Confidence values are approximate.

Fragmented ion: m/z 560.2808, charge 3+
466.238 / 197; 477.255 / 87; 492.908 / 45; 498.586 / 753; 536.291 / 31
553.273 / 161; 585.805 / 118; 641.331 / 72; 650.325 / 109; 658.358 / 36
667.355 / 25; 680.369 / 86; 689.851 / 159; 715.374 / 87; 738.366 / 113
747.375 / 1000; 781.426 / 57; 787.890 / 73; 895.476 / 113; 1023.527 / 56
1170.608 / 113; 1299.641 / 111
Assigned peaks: y12++ 747.38, y12+++ 498.59, y11+++ 466.24, y11-H2O++ 689.85, y9++ 585.81, y9 1170.61, y12-H2O++ 738.37, y7 895.48, y10 1299.64, y10++ 650.33, y5 680.37, y6 781.43, y8 1023.53
Leading candidate: NAPPEFQNTKLM[+31.9898]TR [good, 85%]
Mods: dioxidation on M12 | Chemical formula: C71H115N21O24S | Theoretical neutral mass: 1677.8145 Da | Explained intensity: 83% | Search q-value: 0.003 | Protein: Oxygen-evolving enhancer protein 1-1, chloroplastic (PSBO1, P23321) | Position in protein: 153-166 | Order not shown by the fragments: N1-A2, K10-R14

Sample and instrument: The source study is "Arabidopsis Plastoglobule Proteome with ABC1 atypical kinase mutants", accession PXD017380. In terms of species, the sample is from Arabidopsis thaliana. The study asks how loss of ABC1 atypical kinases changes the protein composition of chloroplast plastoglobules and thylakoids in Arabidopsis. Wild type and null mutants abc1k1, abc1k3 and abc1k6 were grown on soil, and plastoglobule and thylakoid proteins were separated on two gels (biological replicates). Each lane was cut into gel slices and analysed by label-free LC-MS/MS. The digesting enzyme was trypsin. Measured on Q Exactive.